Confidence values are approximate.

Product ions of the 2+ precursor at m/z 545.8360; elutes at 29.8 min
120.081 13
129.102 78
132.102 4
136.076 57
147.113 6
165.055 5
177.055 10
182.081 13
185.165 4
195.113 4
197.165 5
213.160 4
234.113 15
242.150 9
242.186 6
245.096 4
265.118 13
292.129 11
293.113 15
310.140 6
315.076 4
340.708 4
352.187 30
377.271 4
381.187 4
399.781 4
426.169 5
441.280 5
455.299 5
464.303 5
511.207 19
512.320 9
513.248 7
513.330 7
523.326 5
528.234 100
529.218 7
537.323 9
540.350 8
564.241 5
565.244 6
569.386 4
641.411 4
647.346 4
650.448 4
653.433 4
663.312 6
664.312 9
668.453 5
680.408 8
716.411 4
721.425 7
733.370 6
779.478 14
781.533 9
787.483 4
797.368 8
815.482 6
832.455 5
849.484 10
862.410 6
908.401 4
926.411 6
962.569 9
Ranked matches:
1. KLQAKVLQY | 0.99
Mods: none
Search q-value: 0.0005
Source protein: Centrosome-associated protein CEP250 (CEP250, Q9BV73)
Taxon: Homo sapiens
Labelled peaks:
136.076 imm. Y
293.113 y2-NH3
182.081 y1
292.129 y2-H2O
849.484 y7
781.533 b7
537.323 parent-NH3 2+
962.569 y8
721.425 y6
310.140 y2
242.186 b2
832.455 y7-NH3
441.280 b4
455.299 b8 2+

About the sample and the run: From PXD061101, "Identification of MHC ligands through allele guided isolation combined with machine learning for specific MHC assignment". Organism: Homo sapiens. The sample: strain: LP-1; material: cell line MHC class I immunopeptides; extract: 35% acetonitrile C18 elution. Digestion: none; peptides measured without protease treatment. The measurements used Q Exactive as the mass spectrometer and HCD for fragmentation.